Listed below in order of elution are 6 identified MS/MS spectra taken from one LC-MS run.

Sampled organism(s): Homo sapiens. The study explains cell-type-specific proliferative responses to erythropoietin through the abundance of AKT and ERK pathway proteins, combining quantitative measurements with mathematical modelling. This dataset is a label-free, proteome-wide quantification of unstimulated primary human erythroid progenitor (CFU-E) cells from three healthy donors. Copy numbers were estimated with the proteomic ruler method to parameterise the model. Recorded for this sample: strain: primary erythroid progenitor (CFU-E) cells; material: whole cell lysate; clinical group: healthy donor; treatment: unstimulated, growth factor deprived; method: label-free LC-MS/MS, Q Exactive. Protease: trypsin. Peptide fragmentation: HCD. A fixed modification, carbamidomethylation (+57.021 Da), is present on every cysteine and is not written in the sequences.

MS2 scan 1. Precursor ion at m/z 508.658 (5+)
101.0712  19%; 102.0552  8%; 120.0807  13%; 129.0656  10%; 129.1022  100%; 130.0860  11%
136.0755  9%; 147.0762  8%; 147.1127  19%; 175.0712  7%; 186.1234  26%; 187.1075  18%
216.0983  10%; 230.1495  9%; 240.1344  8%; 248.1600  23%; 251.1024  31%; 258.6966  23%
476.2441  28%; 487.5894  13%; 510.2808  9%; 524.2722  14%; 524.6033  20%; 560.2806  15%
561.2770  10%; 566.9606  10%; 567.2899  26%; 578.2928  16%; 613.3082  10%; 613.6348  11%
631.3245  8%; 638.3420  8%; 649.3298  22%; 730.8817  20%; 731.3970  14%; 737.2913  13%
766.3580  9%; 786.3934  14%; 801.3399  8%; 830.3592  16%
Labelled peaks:
mz,ion
147.1127,y(1) +K
258.6966,y(4)++ +LKK
638.3420,y(10)++
730.8817,y(12)++ +GQ
487.5894,y(12)+++
578.2928,b(5)
649.3298,b(6) +A
129.1022,y(1)-H2O
130.0860,y(1)-NH3
786.3934,y(13)-NH3++
240.1344,b(2)-NH3
120.0807,b(2)-H2O++
560.2806,b(5)-H2O
631.3245,b(6)-H2O
101.0712,imm(Q)
102.0552,imm(E)
Best hit: KQFSSASSQQGQEEKEEDLKKK
Match probability: 0.90
Other candidates: nothing close

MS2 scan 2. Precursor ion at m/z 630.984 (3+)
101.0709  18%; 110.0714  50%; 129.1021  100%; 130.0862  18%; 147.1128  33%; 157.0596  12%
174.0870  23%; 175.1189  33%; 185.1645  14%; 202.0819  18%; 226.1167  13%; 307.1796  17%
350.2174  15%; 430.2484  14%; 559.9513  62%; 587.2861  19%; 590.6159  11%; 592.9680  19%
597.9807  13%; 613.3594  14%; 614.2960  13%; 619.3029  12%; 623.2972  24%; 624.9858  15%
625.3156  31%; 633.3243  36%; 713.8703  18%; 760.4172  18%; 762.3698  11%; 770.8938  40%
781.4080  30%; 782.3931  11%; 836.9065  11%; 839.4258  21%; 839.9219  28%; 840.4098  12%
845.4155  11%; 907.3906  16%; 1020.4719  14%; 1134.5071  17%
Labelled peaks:
mz,ion
147.1128,y(1) +K
760.4172,y(6)
430.2484,y(7)++ +V
781.4080,y(13)++
592.9680,y(15)+++ +SQ
202.0819,b(2) +NS
129.1021,y(1)-H2O
130.0862,y(1)-NH3
174.0870,a(2)
624.9858,p-H2O+++
625.3156,p-NH3+++
101.0709,imm(Q)
Best hit: NSQTNKTEEVKEENLK
Match probability: 0.90
Other candidates: nothing close

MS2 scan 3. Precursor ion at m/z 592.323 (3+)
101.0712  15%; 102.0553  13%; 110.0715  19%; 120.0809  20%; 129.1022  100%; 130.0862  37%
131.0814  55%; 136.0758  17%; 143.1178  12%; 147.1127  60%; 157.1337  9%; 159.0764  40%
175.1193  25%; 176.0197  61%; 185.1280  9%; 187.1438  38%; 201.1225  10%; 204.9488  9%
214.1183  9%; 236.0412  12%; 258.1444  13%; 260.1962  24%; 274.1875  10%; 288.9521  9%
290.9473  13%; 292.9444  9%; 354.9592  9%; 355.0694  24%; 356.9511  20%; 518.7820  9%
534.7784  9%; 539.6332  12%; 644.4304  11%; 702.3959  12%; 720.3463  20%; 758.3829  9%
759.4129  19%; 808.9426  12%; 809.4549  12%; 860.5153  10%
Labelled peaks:
mz,ion
147.1127,y(1) +K
260.1962,y(2) +I
187.1438,y(3)++ +L
644.4304,y(6) +TGL
860.5153,y(8) +SE
702.3959,y(13)++
759.4129,y(14)++ +N
808.9426,y(15)++ +V
539.6332,y(15)+++
159.0764,b(2) +SA
258.1444,b(3) +V
758.3829,b(15)++
129.1022,y(1)-H2O
130.0862,y(1)-NH3
131.0814,a(2)
214.1183,internal VN
102.0553,imm(E)
Best hit: SAVNKDGKDSETGLLIK
Match probability: 0.99
Other candidates: nothing close

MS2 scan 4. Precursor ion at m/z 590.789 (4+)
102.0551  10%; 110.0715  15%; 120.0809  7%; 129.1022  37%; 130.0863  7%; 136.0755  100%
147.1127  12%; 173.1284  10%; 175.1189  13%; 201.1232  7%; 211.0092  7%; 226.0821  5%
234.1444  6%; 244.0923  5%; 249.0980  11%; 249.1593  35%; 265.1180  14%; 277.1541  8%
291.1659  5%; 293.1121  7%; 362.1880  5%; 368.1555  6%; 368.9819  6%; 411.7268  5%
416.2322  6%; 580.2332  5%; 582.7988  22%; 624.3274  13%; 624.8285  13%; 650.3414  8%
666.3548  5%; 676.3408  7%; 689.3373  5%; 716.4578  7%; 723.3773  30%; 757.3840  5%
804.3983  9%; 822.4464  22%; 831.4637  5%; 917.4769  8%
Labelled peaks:
mz,ion
147.1127,y(1) +K
666.3548,y(5)
723.3773,y(6) +G
362.1880,y(6)++
822.4464,y(7) +V
411.7268,y(7)++
277.1541,b(2) +YL
129.1022,y(1)-H2O
130.0863,y(1)-NH3
249.1593,a(2)
226.0821,internal NE-H2O
244.0923,internal NE
368.1555,internal TEH
102.0551,imm(E)
110.0715,imm(H)
136.0755,imm(Y)
Best hit: YLTEHPDPNNENIVGYNNKK isolated at M+1
Match probability: 0.85
Other candidates: something unlisted, probability 0.15

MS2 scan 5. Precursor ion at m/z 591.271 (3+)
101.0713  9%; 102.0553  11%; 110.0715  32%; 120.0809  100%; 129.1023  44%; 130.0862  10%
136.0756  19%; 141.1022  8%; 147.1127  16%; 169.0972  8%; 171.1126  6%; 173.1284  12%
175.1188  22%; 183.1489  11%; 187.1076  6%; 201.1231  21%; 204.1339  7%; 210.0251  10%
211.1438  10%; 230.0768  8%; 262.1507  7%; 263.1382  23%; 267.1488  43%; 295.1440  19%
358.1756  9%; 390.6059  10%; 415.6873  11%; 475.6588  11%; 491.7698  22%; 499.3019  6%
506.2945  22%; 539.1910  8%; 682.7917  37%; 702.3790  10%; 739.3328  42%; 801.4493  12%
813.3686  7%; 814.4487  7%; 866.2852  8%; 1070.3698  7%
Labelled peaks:
mz,ion
175.1188,y(1) +R
262.1507,y(2) +S
358.1756,y(5)++ +RHC
415.6873,y(6)++ +D
682.7917,y(11)++
739.3328,y(12)++ +I
295.1440,b(2) +FF
267.1488,a(2)
171.1126,internal IG
101.0713,imm(Q)
110.0715,imm(H)
120.0809,imm(F)
Best hit: FFIGQFSDDRHCSR
Match probability: 0.90
Other candidates: nothing close

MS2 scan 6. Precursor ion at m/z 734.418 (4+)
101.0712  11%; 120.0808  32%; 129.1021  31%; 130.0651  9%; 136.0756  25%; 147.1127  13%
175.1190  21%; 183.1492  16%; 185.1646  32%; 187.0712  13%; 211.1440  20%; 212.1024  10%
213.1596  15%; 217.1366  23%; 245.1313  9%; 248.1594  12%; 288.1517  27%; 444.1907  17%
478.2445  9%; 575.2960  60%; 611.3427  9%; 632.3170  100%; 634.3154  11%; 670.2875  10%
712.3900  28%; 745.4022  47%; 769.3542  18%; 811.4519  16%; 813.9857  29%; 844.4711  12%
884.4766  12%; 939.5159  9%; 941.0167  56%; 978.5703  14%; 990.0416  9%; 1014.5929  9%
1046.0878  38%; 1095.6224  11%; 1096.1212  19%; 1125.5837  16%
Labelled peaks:
mz,ion
175.1190,y(1) +R
478.2445,y(4) +TAM
575.2960,y(5) +P
288.1517,y(5)++
632.3170,y(6) +G
745.4022,y(7) +L
844.4711,y(8) +V
990.0416,y(17)++
884.4766,b(15)++
941.0167,b(16)++ +L
1046.0878,b(18)++ +PL
1095.6224,b(19)++ +V
183.1492,internal LP-CO
185.1646,internal IV-CO
211.1440,internal LP
213.1596,internal IV
101.0712,imm(Q)
136.0756,imm(Y)
1096.1212,b(19)++ iso1
Best hit: KIVGAM[Oxidation]VQIITYRDYLPLVLGPTAMR
Match probability: 0.90
Other candidates: nothing close